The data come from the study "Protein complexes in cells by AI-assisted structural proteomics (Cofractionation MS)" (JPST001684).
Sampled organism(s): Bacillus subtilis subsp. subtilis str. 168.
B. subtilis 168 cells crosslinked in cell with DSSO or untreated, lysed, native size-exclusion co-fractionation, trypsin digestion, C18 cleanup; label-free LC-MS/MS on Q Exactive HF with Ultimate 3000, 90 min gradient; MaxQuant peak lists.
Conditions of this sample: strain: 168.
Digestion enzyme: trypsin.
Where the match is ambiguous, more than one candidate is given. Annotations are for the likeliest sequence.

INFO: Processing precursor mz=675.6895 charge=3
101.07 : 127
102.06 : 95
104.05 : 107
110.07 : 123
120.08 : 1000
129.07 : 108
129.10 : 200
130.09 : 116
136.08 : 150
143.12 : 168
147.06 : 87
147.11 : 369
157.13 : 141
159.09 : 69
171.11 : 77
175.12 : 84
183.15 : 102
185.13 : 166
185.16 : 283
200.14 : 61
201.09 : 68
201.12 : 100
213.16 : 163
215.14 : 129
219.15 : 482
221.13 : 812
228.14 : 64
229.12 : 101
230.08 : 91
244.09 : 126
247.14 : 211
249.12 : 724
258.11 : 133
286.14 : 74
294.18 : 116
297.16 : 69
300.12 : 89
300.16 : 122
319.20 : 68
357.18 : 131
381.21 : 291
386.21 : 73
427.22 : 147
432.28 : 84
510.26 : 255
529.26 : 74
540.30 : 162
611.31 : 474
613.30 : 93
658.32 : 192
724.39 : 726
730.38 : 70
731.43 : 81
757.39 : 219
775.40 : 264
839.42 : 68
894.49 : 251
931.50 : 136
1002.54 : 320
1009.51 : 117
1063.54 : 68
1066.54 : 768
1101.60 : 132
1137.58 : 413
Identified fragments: 147.11 (y1 +K), 294.18 (y2 +F), 381.21 (y3 +S), 510.26 (y4 +E), 611.31 (y5 +T), 724.39 (y6 +L), 894.49 (y8 +GL), 1009.51 (y9 +D), 1066.54 (y10 +G), 1137.58 (y11 +A), 247.14 (b2 +VF), 775.40 (b8), 129.10 (y1-H2O), 130.09 (y1-NH3), 658.32 (b7-H2O), 757.39 (b8-H2O), 219.15 (a2), 101.07 (AG-CO internal), 129.07 (AG internal), 143.12 (AV-CO internal), 157.13 (LA-CO internal), 171.11 (AV internal), 185.13 (LA internal), 185.16 (VL-CO internal), 201.09 (EA internal), 213.16 (VL internal), 215.14 (LT internal), 230.08 (GDG internal), 244.09 (AGD internal), 258.11 (GEA internal), 286.14 (DGL internal), 357.18 (LAGD internal), 102.06 (imm E), 120.08 (imm F)
Sequences that fit:
* VFGEATAVLAGDGLLTESFK [0.99]
Modifications: none
Calculated monoisotopic mass: 2024.0466 Da
Protein: Farnesyl diphosphate synthase (ispA, P54383)
Species: Bacillus subtilis